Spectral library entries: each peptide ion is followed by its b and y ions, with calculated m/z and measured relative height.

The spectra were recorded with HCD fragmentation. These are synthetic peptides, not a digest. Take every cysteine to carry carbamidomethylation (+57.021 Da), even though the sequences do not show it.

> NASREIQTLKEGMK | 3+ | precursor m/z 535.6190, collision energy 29
147.11: 34 y1
186.09: 27 b2
278.15: 2 y2
296.66: 3 y5++
335.17: 15 y3
336.18: 4 b6++
353.20: 4 y6++
400.21: 15 b7++
403.73: 8 y7++
429.22: 3 b4
450.73: 12 b8++
464.22: 22 y4
467.75: 4 y8++
558.26: 21 b5
592.31: 40 y5
635.84: 11 b11++
664.35: 15 b12++
671.35: 37 b6
705.40: 27 y6
710.38: 100 y12++
745.90: 46 y13++
799.41: 23 b7
806.44: 58 y7
900.45: 14 b8
934.50: 13 y8
1013.54: 22 b9

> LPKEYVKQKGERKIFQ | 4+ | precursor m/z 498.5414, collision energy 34
147.08: 57 y1
211.14: 8 b2
294.14: 42 y2
339.24: 2 b3
365.71: 2 b6++
407.23: 4 y3
429.76: 2 b7++
434.25: 2 b11+++
439.25: 4 y7++
468.28: 7 b4
503.30: 6 y8++
508.63: 3 y12+++
528.98: 4 b13+++
535.32: 3 y4
551.64: 6 y13+++
567.32: 9 y9++
594.34: 34 y14+++
615.70: 6 b15+++
626.69: 78 y15+++
631.34: 9 b5
631.37: 18 y10++
680.91: 12 y11++
730.41: 9 b6
762.44: 16 y12++
792.96: 6 b13++
826.96: 41 y13++
858.51: 100 b7
877.49: 11 y7
891.01: 17 y14++
986.57: 3 b8
1005.58: 8 y8
1133.64: 3 y9

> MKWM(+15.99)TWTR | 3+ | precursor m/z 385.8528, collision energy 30
175.12: 40 y1
223.61: 2 b3++
260.14: 16 b2
276.17: 100 y2
446.22: 8 b3
448.71: 2 y6++
462.25: 73 y3
512.76: 35 y7++
563.29: 50 y4
593.26: 2 b4
710.33: 23 y5
896.41: 20 y6

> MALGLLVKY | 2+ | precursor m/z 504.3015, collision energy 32
182.08: 15 y1
203.08: 100 b2
310.18: 85 y2
316.17: 14 b3
318.21: 1 y5++
373.19: 12 b4
403.26: 3 y7++
409.24: 28 y3
486.27: 10 b5
522.33: 18 y4
599.36: 5 b6
635.41: 12 y5
692.43: 54 y6
698.43: 1 b7
805.52: 54 y7
876.56: 43 y8

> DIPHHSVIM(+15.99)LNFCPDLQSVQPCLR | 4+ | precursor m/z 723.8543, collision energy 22
273.15: 12 y4++
523.76: 12 b9++
545.29: 100 y4
580.30: 12 b10++
635.97: 12 b16+++
637.32: 12 b11++
656.84: 12 y11++
673.35: 62 y5
678.66: 12 b17+++
707.67: 19 b18+++
710.86: 19 b12++
772.41: 19 y6
790.87: 56 b13++
859.45: 50 y7
896.91: 69 b15++
953.45: 31 b16++
987.50: 19 y8
1017.48: 25 b17++
1061.00: 19 b18++
1174.56: 12 b20++

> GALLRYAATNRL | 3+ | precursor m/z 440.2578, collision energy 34
129.07: 12 b2
242.15: 3 b3
288.20: 1 y2
402.25: 8 y3
482.77: 39 y8++
503.29: 19 y4
511.34: 6 b5
539.31: 100 y9++
574.33: 19 y5
595.85: 59 y10++
631.37: 1 y11++
645.37: 6 y6
674.40: 2 b6
745.44: 3 b7
808.43: 8 y7

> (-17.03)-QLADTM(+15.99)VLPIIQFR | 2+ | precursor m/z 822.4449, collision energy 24
175.12: 5 y1
322.19: 9 y2
450.25: 15 y3
512.24: 10 b5
563.33: 11 y4
617.35: 5 y10++
659.27: 24 b6
758.34: 42 b7
773.47: 100 y6
871.42: 17 b8
886.55: 39 y7
985.62: 14 y8
1132.65: 8 y9

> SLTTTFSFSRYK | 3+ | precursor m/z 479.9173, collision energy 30
147.11: 26 y1
201.12: 45 b2
310.18: 4 y2
394.21: 3 y6++
466.28: 3 y3
467.74: 15 y7++
518.27: 39 y8++
553.31: 23 y4
568.79: 30 y9++
619.31: 100 y10++
700.38: 29 y5
787.41: 70 y6
934.48: 44 y7
1035.53: 31 y8

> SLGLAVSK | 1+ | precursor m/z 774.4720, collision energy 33
147.11: 14 y1
201.12: 20 b2
234.14: 90 y2
258.14: 100 b3
371.23: 24 b4
404.25: 99 y4
442.27: 21 b5
517.33: 45 y5
541.33: 17 b6
628.37: 8 b7